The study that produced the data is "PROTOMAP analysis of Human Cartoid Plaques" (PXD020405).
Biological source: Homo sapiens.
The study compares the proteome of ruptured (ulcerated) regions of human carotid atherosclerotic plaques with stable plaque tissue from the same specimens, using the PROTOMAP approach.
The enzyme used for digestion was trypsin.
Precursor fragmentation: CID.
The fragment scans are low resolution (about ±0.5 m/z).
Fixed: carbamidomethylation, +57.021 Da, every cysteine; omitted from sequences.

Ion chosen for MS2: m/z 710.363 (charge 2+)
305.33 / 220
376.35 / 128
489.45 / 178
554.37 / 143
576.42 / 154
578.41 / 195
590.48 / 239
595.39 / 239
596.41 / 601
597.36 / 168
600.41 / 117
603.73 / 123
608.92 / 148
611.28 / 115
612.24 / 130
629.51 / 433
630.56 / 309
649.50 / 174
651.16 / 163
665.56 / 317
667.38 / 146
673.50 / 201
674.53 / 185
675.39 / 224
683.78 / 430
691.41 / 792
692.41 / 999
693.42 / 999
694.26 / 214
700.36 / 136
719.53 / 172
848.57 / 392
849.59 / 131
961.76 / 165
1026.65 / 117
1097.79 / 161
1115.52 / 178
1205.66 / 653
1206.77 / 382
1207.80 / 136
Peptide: no reliable match
Precursor neutral mass: 1418.711 Da